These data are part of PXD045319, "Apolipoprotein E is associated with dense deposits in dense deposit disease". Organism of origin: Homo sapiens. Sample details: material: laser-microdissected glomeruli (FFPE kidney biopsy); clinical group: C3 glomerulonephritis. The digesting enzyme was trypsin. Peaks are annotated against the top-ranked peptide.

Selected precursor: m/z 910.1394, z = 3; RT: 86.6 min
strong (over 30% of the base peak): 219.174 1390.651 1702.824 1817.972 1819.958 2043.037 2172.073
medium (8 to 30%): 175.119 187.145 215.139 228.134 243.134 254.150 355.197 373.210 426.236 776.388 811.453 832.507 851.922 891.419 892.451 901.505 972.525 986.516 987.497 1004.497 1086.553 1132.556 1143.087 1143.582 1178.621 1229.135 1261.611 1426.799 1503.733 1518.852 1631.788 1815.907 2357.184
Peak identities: 175.12 y1 | 187.15 int. IT-CO | 215.14 int. IT | 228.13 int. AK[Formyl] | 243.13 int. LE | 254.15 b3-H2O | 355.20 b4-H2O | 373.21 b4 | 426.24 b5-H2O | 776.39 y6 | 851.92 y14++ | 891.42 y7 | 986.52 y16++ | 1004.50 y8 | 1086.55 y18++ | 1132.56 y9 | 1143.09 y19++ | 1143.58 y19++ 13C | 1178.62 y20++ | 1229.14 y21++ | 1261.61 y10 | 1390.65 y11 | 1503.73 y12 | 1631.79 y13 | 1702.82 y14 | 1815.91 y15 | 1819.96 b17-H2O | 2043.04 y17 | 2172.07 y18
ID: ASITALEAK[Formyl]IAQLEEQLDNETKER
Certainty: 90%
Close rivals: -
Mods: formylation on K9; Elemental formula: C115H194N32O44; Monoisotopic mass: 2727.3927 Da; Mass error: +1.4 ppm; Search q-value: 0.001; Protein's organism: Homo sapiens; Order not fixed by the main ion series: A1-I3, N19-E23